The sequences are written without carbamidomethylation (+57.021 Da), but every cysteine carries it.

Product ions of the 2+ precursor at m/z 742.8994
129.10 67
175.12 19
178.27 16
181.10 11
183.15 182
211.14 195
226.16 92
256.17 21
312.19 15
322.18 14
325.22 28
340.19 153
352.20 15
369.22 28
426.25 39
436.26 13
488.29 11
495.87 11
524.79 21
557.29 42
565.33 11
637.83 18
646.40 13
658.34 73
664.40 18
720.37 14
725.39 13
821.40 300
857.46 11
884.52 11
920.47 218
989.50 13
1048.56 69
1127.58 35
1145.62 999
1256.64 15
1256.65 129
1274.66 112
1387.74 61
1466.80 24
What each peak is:
175.12 y1
183.15 a2
211.14 b2
226.16 internal PK
312.19 a3
322.18 b3-H2O
325.22 internal PKV
340.19 b3
352.20 y3-NH3
369.22 y3
426.25 y4
488.29 internal PKVY
524.79 y9(2+)
557.29 y5
565.33 b5
637.83 y11(2+)
646.40 b6-H2O
658.34 y6
664.40 b6
720.37 internal PKVYTM
821.40 y7
920.47 y8
1048.56 y9
1145.62 y10
1256.64 y11-H2O
1274.66 y11
1387.74 y12
Shortlist:
  PLEPKVYTMGPPR - 0.99
Formula: C68H109N17O18S | Calculated monoisotopic mass: 1483.7857 Da | Precursor error: -1.0 ppm | Intensity explained: 88% | Bonds covered: 11 of 12 | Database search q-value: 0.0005 | Observed mass: 1483.784 Da | Termini: one end was not made by the enzyme | Order not shown by the fragments: none

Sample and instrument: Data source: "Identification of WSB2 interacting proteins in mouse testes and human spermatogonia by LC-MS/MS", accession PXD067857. The study's record names Homo sapiens and Mus musculus. Conditions of this sample: material: spermatogonia cell line lysate; treatment: anti-WSB2 pull-down. The digesting enzyme was trypsin. Measured on Orbitrap Fusion Lumos. The software merged each recognised isotope cluster into one peak at charge 1.